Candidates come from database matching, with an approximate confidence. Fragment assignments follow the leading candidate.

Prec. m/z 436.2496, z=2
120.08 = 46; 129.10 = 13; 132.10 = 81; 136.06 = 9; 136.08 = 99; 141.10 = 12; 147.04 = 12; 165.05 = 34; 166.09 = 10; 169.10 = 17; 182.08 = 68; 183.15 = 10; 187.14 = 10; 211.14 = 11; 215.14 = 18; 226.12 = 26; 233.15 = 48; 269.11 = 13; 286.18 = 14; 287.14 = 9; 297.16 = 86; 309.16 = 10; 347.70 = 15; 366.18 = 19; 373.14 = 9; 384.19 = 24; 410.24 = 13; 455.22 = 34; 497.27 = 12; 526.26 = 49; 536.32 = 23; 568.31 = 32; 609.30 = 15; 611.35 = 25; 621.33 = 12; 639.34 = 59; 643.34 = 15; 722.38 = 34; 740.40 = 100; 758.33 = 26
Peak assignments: 132.10 -> y1 | 233.15 -> y2 | 211.14 -> b2 | 410.24 -> b4 | 497.27 -> b5 | 568.31 -> b6 | 639.34 -> b7 | 740.40 -> b8 | 215.14 -> y2-H2O | 286.18 -> y3-H2O | 643.34 -> y7-H2O | 621.33 -> b7-H2O | 722.38 -> b8-H2O | 183.15 -> a2 | 611.35 -> a7 | 297.16 -> PAQ internal | 384.19 -> PAQS internal | 455.22 -> PAQSA internal | 526.26 -> PAQSAA internal
Peptide candidates:
- LPAQSAATL - very strong
Error: +4.1 ppm
Share of listed intensity explained: 58%
Bonds covered: 6 of 8
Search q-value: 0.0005
From protein: Spectrin beta chain, non-erythrocytic 1 (SPTBN1, Q01082)

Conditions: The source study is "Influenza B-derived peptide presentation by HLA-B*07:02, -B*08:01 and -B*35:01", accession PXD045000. The material is from Homo sapiens. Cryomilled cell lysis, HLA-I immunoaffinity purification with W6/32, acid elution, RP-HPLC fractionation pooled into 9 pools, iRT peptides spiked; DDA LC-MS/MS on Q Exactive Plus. Recorded for this sample: strain: C1R.B*35:01; material: B-lymphoblastoid cells; genotype: transfected with HLA-B*35:01; treatment: uninfected; extract: HLA class I peptides immunopurified with W6/32 antibody; fraction: pool 2. The peptides under study were measured in the absence of a protease digestion step.